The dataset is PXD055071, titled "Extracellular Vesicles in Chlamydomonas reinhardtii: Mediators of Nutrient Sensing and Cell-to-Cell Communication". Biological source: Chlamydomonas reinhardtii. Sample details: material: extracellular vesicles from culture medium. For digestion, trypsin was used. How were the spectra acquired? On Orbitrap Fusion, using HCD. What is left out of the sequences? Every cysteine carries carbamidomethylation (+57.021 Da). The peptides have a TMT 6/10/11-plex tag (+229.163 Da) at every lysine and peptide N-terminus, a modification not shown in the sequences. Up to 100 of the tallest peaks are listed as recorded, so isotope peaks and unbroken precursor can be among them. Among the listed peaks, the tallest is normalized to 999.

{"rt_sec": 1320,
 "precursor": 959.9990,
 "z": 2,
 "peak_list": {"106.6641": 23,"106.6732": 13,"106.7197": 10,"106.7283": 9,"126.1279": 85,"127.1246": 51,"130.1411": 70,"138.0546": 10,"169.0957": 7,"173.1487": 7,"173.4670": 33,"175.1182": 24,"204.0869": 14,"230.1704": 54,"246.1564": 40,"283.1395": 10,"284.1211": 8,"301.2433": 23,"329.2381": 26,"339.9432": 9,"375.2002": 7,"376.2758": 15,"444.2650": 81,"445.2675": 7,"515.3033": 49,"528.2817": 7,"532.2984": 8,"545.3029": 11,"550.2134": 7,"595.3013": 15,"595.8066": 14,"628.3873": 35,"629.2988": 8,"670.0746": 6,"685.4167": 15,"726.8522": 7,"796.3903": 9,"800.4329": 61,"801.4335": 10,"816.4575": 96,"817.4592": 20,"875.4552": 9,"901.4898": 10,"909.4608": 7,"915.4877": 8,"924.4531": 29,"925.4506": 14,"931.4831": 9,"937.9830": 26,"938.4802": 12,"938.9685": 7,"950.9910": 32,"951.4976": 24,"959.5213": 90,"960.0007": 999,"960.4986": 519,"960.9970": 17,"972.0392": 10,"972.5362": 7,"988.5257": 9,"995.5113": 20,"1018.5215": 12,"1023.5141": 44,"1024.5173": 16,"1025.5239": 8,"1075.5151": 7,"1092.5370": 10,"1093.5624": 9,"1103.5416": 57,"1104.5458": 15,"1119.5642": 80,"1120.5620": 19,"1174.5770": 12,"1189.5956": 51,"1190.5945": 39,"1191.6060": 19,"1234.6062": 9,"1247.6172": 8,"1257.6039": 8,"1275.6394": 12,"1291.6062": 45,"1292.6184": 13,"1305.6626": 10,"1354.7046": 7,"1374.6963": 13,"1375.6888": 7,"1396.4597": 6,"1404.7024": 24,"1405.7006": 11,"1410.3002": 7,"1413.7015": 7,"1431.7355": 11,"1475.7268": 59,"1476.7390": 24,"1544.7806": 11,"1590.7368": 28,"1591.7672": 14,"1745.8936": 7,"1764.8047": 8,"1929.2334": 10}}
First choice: VDALGDTSDATVGIEAR - confident
Modified residues: only the fixed ones; Formula: C77[13C]4H136N21[15N]O31; Calculated monoisotopic mass: 1917.9846 Da; Precursor error: -0.6 ppm; Cleavages seen: 16 of 16; Species: Chlamydomonas reinhardtii; Observed mass: 1917.983 Da; Order not shown by the fragments: none
Peak assignments:
126.1279  reporter ion
127.1246  reporter ion
130.1411  reporter ion
175.1182  y1
230.1704  whole tag
246.1564  y2
301.2433  a1
329.2381  b1
375.2002  y3
444.2650  b2
445.2675  b2 13C
515.3033  b3
528.2817  y5-NH3
545.3029  y5
628.3873  b4
685.4167  b5
800.4329  b6
801.4335  b6 13C
816.4575  y8
817.4592  y8 13C
901.4898  b7
931.4831  y9
950.9910  prec-H2O++
951.4976  prec-H2O++ 13C
960.0007  prec++
960.4986  prec++ 13C
960.9970  prec++ 13C2
988.5257  b8
1018.5215  y10
1103.5416  b9
1104.5458  b9 13C
1119.5642  y11
1120.5620  y11 13C
1174.5770  b10
1234.6062  y12
1257.6039  b11-H2O
1275.6394  b11
1291.6062  y13
1292.6184  y13 13C
1374.6963  b12
1375.6888  b12 13C
1404.7024  y14
1405.7006  y14 13C
1413.7015  b13-H2O
1431.7355  b13
1475.7268  y15
1476.7390  y15 13C
1544.7806  b14
1590.7368  y16